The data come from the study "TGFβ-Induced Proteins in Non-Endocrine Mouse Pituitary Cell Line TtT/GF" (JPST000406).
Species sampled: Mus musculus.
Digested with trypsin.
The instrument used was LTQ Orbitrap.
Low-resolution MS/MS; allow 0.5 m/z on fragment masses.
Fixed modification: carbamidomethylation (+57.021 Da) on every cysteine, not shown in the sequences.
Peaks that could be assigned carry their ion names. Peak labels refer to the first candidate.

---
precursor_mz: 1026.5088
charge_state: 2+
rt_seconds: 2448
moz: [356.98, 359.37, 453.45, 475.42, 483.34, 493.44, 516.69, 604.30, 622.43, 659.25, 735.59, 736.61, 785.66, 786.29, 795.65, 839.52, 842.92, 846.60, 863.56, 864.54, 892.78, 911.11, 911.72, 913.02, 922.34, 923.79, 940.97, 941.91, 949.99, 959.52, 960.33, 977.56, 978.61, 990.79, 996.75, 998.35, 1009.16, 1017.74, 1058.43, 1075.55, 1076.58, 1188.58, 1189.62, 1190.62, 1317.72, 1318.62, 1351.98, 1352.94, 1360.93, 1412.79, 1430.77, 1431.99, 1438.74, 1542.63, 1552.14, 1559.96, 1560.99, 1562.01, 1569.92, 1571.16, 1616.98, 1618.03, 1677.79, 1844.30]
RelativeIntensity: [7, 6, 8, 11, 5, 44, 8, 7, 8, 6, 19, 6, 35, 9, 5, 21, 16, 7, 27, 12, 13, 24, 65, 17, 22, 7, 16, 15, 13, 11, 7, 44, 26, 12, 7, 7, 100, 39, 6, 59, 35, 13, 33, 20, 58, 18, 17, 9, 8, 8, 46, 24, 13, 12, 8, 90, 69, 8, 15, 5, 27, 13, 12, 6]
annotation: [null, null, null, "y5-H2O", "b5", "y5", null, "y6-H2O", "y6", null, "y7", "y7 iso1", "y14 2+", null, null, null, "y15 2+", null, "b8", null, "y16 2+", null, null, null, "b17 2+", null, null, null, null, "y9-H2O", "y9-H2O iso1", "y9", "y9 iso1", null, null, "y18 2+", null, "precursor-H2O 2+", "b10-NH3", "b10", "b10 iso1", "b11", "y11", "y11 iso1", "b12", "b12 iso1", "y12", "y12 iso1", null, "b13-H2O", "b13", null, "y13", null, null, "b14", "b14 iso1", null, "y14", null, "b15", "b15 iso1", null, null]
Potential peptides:
1) GPNVDMSR(+6.02)PDIEIEGPEGK(+6.02) - 99%
PTMs: a heavy SILAC label on R8 and a heavy SILAC label on K19 | Theoretical neutral mass: 2051.0032 Da | Mass error: -0.1 ppm | Backbone bonds with an ion: 14 of 18 | Order not fixed by the main ion series: P2-N3, P9-D10, P16-E17, G18-K19